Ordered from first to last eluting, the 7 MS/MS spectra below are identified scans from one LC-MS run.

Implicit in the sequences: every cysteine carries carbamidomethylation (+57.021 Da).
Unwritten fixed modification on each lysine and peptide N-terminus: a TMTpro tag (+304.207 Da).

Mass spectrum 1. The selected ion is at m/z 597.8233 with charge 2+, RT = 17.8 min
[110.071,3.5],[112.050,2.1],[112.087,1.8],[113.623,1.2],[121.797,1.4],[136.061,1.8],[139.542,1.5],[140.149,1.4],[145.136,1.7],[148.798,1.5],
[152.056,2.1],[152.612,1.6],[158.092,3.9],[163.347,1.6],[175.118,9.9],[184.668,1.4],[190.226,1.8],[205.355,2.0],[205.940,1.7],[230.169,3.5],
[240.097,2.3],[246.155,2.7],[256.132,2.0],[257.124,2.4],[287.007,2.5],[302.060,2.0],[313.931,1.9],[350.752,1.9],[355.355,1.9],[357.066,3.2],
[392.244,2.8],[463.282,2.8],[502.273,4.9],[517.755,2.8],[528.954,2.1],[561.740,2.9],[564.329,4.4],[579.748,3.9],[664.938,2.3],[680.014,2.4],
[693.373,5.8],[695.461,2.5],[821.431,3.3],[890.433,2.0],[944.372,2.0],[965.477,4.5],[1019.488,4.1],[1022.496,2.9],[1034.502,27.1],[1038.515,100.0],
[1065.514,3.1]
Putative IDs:
* SATEQQAR | near certain, 99%
Matched peaks:
[110.071,3.5] "none",[112.050,2.1] "none",[112.087,1.8] "imm(R-NH3)",[113.623,1.2] "none",[121.797,1.4] "none",[136.061,1.8] "none",[139.542,1.5] "none",[140.149,1.4] "none",[145.136,1.7] "none",[148.798,1.5] "none",
[152.056,2.1] "none",[152.612,1.6] "none",[158.092,3.9] "y1-NH3",[163.347,1.6] "none",[175.118,9.9] "y1",[184.668,1.4] "none",[190.226,1.8] "none",[205.355,2.0] "none",[205.940,1.7] "none",[230.169,3.5] "none",
[240.097,2.3] "none",[246.155,2.7] "y2",[256.132,2.0] "none",[257.124,2.4] "none",[287.007,2.5] "none",[302.060,2.0] "none",[313.931,1.9] "none",[350.752,1.9] "none",[355.355,1.9] "none",[357.066,3.2] "none",
[392.244,2.8] "b1",[463.282,2.8] "b2",[502.273,4.9] "y4",[517.755,2.8] "none",[528.954,2.1] "none",[561.740,2.9] "none",[564.329,4.4] "b3",[579.748,3.9] "none",[664.938,2.3] "none",[680.014,2.4] "none",
[693.373,5.8] "b4",[695.461,2.5] "none",[821.431,3.3] "b5",[890.433,2.0] "none",[944.372,2.0] "none",[965.477,4.5] "none",[1019.488,4.1] "none",[1022.496,2.9] "none",[1034.502,27.1] "none",[1038.515,100.0] "none",
[1065.514,3.1] "none"

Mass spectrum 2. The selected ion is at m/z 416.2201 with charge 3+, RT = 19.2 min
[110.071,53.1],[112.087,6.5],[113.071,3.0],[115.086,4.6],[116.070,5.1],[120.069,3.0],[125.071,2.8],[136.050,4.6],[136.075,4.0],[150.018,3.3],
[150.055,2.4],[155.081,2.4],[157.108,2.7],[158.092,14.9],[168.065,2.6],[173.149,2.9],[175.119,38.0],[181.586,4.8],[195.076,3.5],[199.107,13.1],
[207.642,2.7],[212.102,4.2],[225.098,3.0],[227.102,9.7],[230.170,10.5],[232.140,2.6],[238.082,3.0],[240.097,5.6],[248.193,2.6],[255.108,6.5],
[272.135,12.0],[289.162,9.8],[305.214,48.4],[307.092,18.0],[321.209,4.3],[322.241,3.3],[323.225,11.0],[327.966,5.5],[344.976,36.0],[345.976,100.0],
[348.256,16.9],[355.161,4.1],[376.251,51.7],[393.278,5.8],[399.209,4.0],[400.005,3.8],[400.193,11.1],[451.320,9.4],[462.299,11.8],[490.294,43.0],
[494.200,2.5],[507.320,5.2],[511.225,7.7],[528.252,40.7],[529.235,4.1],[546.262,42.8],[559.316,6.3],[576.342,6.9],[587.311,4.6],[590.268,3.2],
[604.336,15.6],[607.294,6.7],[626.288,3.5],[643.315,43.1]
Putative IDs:
* ANNPEQNR | near certain, 99%
Matched peaks:
[110.071,53.1] "none",[112.087,6.5] "imm(R-NH3)",[113.071,3.0] "none",[115.086,4.6] "none",[116.070,5.1] "none",[120.069,3.0] "none",[125.071,2.8] "none",[136.050,4.6] "none",[136.075,4.0] "none",[150.018,3.3] "none",
[150.055,2.4] "none",[155.081,2.4] "none",[157.108,2.7] "y1-H2O",[158.092,14.9] "y1-NH3",[168.065,2.6] "none",[173.149,2.9] "none",[175.119,38.0] "y1",[181.586,4.8] "none",[195.076,3.5] "none",[199.107,13.1] "PE-CO internal",
[207.642,2.7] "none",[212.102,4.2] "NP internal",[225.098,3.0] "none",[227.102,9.7] "PE internal",[230.170,10.5] "none",[232.140,2.6] "none",[238.082,3.0] "none",[240.097,5.6] "none",[248.193,2.6] "none",[255.108,6.5] "none",
[272.135,12.0] "y2-NH3",[289.162,9.8] "y2",[305.214,48.4] "intact tag",[307.092,18.0] "none",[321.209,4.3] "none",[322.241,3.3] "none",[323.225,11.0] "none",[327.966,5.5] "none",[344.976,36.0] "none",[345.976,100.0] "none",
[348.256,16.9] "a1",[355.161,4.1] "PEQ internal",[376.251,51.7] "b1",[393.278,5.8] "none",[399.209,4.0] "y3-H2O",[400.005,3.8] "none",[400.193,11.1] "y3-NH3",[451.320,9.4] "none",[462.299,11.8] "a2",[490.294,43.0] "b2",
[494.200,2.5] "none",[507.320,5.2] "none",[511.225,7.7] "none",[528.252,40.7] "y4-H2O",[529.235,4.1] "y4-NH3",[546.262,42.8] "y4",[559.316,6.3] "none",[576.342,6.9] "a3",[587.311,4.6] "b3-NH3",[590.268,3.2] "none",
[604.336,15.6] "b3",[607.294,6.7] "none",[626.288,3.5] "y5-NH3",[643.315,43.1] "y5"

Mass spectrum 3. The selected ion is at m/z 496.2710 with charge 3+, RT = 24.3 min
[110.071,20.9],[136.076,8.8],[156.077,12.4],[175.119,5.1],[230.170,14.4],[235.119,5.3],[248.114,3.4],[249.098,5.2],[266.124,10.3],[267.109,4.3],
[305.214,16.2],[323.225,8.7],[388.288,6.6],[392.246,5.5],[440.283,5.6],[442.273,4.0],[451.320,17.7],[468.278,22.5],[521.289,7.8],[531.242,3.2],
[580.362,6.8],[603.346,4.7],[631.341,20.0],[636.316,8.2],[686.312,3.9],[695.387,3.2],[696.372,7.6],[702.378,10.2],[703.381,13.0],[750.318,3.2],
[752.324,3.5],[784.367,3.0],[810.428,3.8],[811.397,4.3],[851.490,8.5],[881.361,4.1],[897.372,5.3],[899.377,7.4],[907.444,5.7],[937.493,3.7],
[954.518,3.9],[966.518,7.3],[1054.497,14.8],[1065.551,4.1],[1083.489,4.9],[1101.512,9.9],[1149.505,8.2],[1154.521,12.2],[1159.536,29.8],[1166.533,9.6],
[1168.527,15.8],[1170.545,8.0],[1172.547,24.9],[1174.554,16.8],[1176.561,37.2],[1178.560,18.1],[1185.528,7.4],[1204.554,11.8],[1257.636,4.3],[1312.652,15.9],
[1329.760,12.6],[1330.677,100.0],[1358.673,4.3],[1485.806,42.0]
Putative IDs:
* SEDRDEK | very likely, 90%
Matched peaks:
[110.071,20.9] "none",[136.076,8.8] "none",[156.077,12.4] "none",[175.119,5.1] "none",[230.170,14.4] "none",[235.119,5.3] "none",[248.114,3.4] "none",[249.098,5.2] "none",[266.124,10.3] "none",[267.109,4.3] "none",
[305.214,16.2] "intact tag",[323.225,8.7] "none",[388.288,6.6] "none",[392.246,5.5] "b1",[440.283,5.6] "none",[442.273,4.0] "none",[451.320,17.7] "y1",[468.278,22.5] "none",[521.289,7.8] "b2",[531.242,3.2] "none",
[580.362,6.8] "y2",[603.346,4.7] "none",[631.341,20.0] "none",[636.316,8.2] "b3",[686.312,3.9] "none",[695.387,3.2] "y3",[696.372,7.6] "none",[702.378,10.2] "none",[703.381,13.0] "none",[750.318,3.2] "none",
[752.324,3.5] "none",[784.367,3.0] "none",[810.428,3.8] "none",[811.397,4.3] "none",[851.490,8.5] "y4",[881.361,4.1] "none",[897.372,5.3] "none",[899.377,7.4] "none",[907.444,5.7] "b5",[937.493,3.7] "none",
[954.518,3.9] "none",[966.518,7.3] "y5",[1054.497,14.8] "none",[1065.551,4.1] "none",[1083.489,4.9] "none",[1101.512,9.9] "none",[1149.505,8.2] "none",[1154.521,12.2] "none",[1159.536,29.8] "none",[1166.533,9.6] "none",
[1168.527,15.8] "none",[1170.545,8.0] "none",[1172.547,24.9] "none",[1174.554,16.8] "none",[1176.561,37.2] "none",[1178.560,18.1] "none",[1185.528,7.4] "none",[1204.554,11.8] "none",[1257.636,4.3] "none",[1312.652,15.9] "none",
[1329.760,12.6] "none",[1330.677,100.0] "none",[1358.673,4.3] "none",[1485.806,42.0] "none"

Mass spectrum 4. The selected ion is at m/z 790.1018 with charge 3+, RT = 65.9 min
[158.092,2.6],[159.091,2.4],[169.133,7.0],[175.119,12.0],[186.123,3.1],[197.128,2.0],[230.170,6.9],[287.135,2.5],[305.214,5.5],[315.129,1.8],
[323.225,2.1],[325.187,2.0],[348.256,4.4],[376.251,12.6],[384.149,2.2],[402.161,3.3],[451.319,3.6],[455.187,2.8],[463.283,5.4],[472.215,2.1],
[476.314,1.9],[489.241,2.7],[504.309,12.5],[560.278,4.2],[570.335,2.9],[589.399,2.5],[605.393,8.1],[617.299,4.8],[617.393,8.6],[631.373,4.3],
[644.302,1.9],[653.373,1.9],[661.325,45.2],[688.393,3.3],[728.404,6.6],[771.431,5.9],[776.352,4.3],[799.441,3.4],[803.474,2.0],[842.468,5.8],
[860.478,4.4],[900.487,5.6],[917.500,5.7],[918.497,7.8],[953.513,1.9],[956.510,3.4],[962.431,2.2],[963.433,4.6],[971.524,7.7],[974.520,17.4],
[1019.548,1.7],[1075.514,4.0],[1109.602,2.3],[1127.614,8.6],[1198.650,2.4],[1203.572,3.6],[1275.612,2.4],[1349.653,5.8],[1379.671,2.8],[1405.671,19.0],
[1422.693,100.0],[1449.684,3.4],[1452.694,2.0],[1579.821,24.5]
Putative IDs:
* ASPAGTAGGPVAGVATAGTGPVAAR | near certain, 99%
Matched peaks:
[158.092,2.6] "y1-NH3",[159.091,2.4] "none",[169.133,7.0] "none",[175.119,12.0] "y1",[186.123,3.1] "none",[197.128,2.0] "none",[230.170,6.9] "none",[287.135,2.5] "GTAG internal",[305.214,5.5] "intact tag",[315.129,1.8] "none",
[323.225,2.1] "none",[325.187,2.0] "GPVA internal",[348.256,4.4] "a1",[376.251,12.6] "b1",[384.149,2.2] "none",[402.161,3.3] "none",[451.319,3.6] "none",[455.187,2.8] "none",[463.283,5.4] "b2",[472.215,2.1] "none",
[476.314,1.9] "none",[489.241,2.7] "none",[504.309,12.5] "none",[560.278,4.2] "none",[570.335,2.9] "y6",[589.399,2.5] "none",[605.393,8.1] "none",[617.299,4.8] "none",[617.393,8.6] "none",[631.373,4.3] "b4",
[644.302,1.9] "none",[653.373,1.9] "y7-H2O",[661.325,45.2] "none",[688.393,3.3] "b5",[728.404,6.6] "y8",[771.431,5.9] "b6-H2O",[776.352,4.3] "none",[799.441,3.4] "y9",[803.474,2.0] "none",[842.468,5.8] "b7-H2O",
[860.478,4.4] "b7",[900.487,5.6] "y10",[917.500,5.7] "b8",[918.497,7.8] "none",[953.513,1.9] "y23²⁺",[956.510,3.4] "b9-H2O",[962.431,2.2] "none",[963.433,4.6] "none",[971.524,7.7] "y11",[974.520,17.4] "b9",
[1019.548,1.7] "none",[1075.514,4.0] "none",[1109.602,2.3] "y13-H2O",[1127.614,8.6] "y13",[1198.650,2.4] "y14",[1203.572,3.6] "none",[1275.612,2.4] "none",[1349.653,5.8] "none",[1379.671,2.8] "none",[1405.671,19.0] "none",
[1422.693,100.0] "none",[1449.684,3.4] "none",[1452.694,2.0] "none",[1579.821,24.5] "none"

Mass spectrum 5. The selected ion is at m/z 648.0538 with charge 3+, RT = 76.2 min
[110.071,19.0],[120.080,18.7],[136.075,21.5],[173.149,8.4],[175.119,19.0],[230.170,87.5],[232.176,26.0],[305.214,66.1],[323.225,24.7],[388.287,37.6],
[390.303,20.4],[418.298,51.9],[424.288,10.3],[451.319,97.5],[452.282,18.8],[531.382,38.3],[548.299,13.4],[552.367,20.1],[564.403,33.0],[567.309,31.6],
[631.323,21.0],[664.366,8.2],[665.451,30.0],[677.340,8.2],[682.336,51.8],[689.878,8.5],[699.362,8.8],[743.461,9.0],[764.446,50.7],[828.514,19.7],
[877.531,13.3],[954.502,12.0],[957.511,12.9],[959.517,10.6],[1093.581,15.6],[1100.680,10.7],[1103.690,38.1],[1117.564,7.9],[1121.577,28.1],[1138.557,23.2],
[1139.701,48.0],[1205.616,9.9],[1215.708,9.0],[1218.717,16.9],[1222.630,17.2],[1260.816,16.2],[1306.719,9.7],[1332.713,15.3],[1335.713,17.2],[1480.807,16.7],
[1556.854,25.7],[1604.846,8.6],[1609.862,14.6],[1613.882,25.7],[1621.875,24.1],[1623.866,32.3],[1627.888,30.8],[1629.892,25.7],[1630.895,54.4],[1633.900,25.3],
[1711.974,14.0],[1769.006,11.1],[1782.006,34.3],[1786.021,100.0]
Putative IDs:
* FDDKYTLK | near certain, 99%
Matched peaks:
[110.071,19.0] "none",[120.080,18.7] "imm(F)",[136.075,21.5] "imm(Y)",[173.149,8.4] "none",[175.119,19.0] "none",[230.170,87.5] "none",[232.176,26.0] "none",[305.214,66.1] "intact tag",[323.225,24.7] "none",[388.287,37.6] "none",
[390.303,20.4] "none",[418.298,51.9] "none",[424.288,10.3] "a1",[451.319,97.5] "y1",[452.282,18.8] "b1",[531.382,38.3] "none",[548.299,13.4] "none",[552.367,20.1] "none",[564.403,33.0] "y2",[567.309,31.6] "b2",
[631.323,21.0] "none",[664.366,8.2] "none",[665.451,30.0] "y3",[677.340,8.2] "none",[682.336,51.8] "b3",[689.878,8.5] "b6²⁺",[699.362,8.8] "none",[743.461,9.0] "none",[764.446,50.7] "none",[828.514,19.7] "y4",
[877.531,13.3] "none",[954.502,12.0] "none",[957.511,12.9] "none",[959.517,10.6] "none",[1093.581,15.6] "none",[1100.680,10.7] "none",[1103.690,38.1] "none",[1117.564,7.9] "none",[1121.577,28.1] "none",[1138.557,23.2] "none",
[1139.701,48.0] "none",[1205.616,9.9] "none",[1215.708,9.0] "none",[1218.717,16.9] "none",[1222.630,17.2] "none",[1260.816,16.2] "y5",[1306.719,9.7] "none",[1332.713,15.3] "none",[1335.713,17.2] "none",[1480.807,16.7] "none",
[1556.854,25.7] "none",[1604.846,8.6] "none",[1609.862,14.6] "none",[1613.882,25.7] "none",[1621.875,24.1] "none",[1623.866,32.3] "none",[1627.888,30.8] "none",[1629.892,25.7] "none",[1630.895,54.4] "none",[1633.900,25.3] "none",
[1711.974,14.0] "none",[1769.006,11.1] "none",[1782.006,34.3] "none",[1786.021,100.0] "none"

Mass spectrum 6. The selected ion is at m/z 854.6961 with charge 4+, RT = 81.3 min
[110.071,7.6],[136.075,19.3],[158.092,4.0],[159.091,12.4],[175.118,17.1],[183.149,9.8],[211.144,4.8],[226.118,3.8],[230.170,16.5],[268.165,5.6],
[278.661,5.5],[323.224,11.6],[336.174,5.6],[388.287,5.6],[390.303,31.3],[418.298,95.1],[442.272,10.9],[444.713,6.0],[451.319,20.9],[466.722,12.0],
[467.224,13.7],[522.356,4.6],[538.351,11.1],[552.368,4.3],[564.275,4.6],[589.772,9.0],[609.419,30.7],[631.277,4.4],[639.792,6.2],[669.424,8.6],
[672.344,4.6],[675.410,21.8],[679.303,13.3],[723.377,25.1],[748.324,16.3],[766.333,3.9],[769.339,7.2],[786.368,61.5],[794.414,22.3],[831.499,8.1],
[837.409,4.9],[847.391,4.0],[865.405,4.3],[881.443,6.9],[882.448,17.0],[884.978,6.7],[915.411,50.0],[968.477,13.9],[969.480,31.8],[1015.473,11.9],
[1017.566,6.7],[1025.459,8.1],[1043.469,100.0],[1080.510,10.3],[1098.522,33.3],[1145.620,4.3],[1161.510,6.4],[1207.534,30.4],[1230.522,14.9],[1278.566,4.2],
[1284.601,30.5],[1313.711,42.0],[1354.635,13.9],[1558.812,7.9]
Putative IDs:
* IPPGPSQDSVYSDPLGSTPAGAGEGVHSK | very likely, 90%
Matched peaks:
[110.071,7.6] "imm(H)",[136.075,19.3] "imm(Y)",[158.092,4.0] "none",[159.091,12.4] "none",[175.118,17.1] "none",[183.149,9.8] "none",[211.144,4.8] "none",[226.118,3.8] "PAG internal",[230.170,16.5] "none",[268.165,5.6] "PLG internal",
[278.661,5.5] "none",[323.224,11.6] "none",[336.174,5.6] "none",[388.287,5.6] "none",[390.303,31.3] "a1",[418.298,95.1] "b1",[442.272,10.9] "none",[444.713,6.0] "none",[451.319,20.9] "y1",[466.722,12.0] "none",
[467.224,13.7] "PGPSQ internal",[522.356,4.6] "none",[538.351,11.1] "y2",[552.368,4.3] "none",[564.275,4.6] "PPGPSQ internal",[589.772,9.0] "none",[609.419,30.7] "none",[631.277,4.4] "none",[639.792,6.2] "none",[669.424,8.6] "b4",
[672.344,4.6] "none",[675.410,21.8] "y3",[679.303,13.3] "none",[723.377,25.1] "none",[748.324,16.3] "none",[766.333,3.9] "none",[769.339,7.2] "none",[786.368,61.5] "none",[794.414,22.3] "none",[831.499,8.1] "y5",
[837.409,4.9] "none",[847.391,4.0] "none",[865.405,4.3] "none",[881.443,6.9] "none",[882.448,17.0] "none",[884.978,6.7] "y16²⁺",[915.411,50.0] "none",[968.477,13.9] "none",[969.480,31.8] "none",[1015.473,11.9] "none",
[1017.566,6.7] "y7",[1025.459,8.1] "none",[1043.469,100.0] "none",[1080.510,10.3] "none",[1098.522,33.3] "none",[1145.620,4.3] "y9",[1161.510,6.4] "none",[1207.534,30.4] "none",[1230.522,14.9] "none",[1278.566,4.2] "none",
[1284.601,30.5] "none",[1313.711,42.0] "y11",[1354.635,13.9] "none",[1558.812,7.9] "y14"

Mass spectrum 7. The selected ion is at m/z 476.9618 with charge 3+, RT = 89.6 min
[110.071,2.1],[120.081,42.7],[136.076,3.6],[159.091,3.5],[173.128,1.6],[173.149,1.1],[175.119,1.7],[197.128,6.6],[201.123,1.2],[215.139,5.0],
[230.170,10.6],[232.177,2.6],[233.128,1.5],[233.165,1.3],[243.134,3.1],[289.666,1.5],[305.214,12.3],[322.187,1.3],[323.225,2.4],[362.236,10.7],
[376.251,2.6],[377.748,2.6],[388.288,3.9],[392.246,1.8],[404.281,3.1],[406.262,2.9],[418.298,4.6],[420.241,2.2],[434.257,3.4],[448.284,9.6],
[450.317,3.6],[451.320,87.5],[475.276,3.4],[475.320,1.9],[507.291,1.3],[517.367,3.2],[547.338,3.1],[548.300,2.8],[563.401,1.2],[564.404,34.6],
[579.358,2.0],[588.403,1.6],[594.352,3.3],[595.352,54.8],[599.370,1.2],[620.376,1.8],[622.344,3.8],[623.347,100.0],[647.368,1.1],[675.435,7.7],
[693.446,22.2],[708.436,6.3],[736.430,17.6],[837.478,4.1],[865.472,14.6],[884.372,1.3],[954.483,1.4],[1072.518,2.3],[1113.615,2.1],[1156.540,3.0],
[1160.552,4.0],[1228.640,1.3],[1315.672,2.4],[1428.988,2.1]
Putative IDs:
* GNFLEIK | near certain, 99%
Matched peaks:
[110.071,2.1] "none",[120.081,42.7] "imm(F)",[136.076,3.6] "none",[159.091,3.5] "none",[173.128,1.6] "none",[173.149,1.1] "none",[175.119,1.7] "none",[197.128,6.6] "none",[201.123,1.2] "none",[215.139,5.0] "LE-CO internal",
[230.170,10.6] "none",[232.177,2.6] "none",[233.128,1.5] "none",[233.165,1.3] "none",[243.134,3.1] "LE internal",[289.666,1.5] "none",[305.214,12.3] "intact tag",[322.187,1.3] "none",[323.225,2.4] "none",[362.236,10.7] "b1",
[376.251,2.6] "none",[377.748,2.6] "none",[388.288,3.9] "none",[392.246,1.8] "none",[404.281,3.1] "none",[406.262,2.9] "none",[418.298,4.6] "none",[420.241,2.2] "none",[434.257,3.4] "none",[448.284,9.6] "a2",
[450.317,3.6] "none",[451.320,87.5] "y1",[475.276,3.4] "none",[475.320,1.9] "none",[507.291,1.3] "none",[517.367,3.2] "none",[547.338,3.1] "none",[548.300,2.8] "none",[563.401,1.2] "none",[564.404,34.6] "y2",
[579.358,2.0] "none",[588.403,1.6] "none",[594.352,3.3] "none",[595.352,54.8] "a3",[599.370,1.2] "none",[620.376,1.8] "none",[622.344,3.8] "none",[623.347,100.0] "b3",[647.368,1.1] "none",[675.435,7.7] "y3-H2O",
[693.446,22.2] "y3",[708.436,6.3] "a4",[736.430,17.6] "b4",[837.478,4.1] "a5",[865.472,14.6] "b5",[884.372,1.3] "none",[954.483,1.4] "none",[1072.518,2.3] "none",[1113.615,2.1] "none",[1156.540,3.0] "none",
[1160.552,4.0] "none",[1228.640,1.3] "none",[1315.672,2.4] "none",[1428.988,2.1] "none"

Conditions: The sample originates from Mus musculus. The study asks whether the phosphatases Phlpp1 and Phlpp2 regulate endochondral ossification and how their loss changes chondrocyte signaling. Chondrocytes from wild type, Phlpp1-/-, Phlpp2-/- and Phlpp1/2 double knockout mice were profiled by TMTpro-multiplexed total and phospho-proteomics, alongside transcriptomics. Sample conditions: material: chondrocytes; extract: total protein (unenriched); fraction: 01. enzyme=trypsin. Which instrument? Orbitrap Fusion Lumos.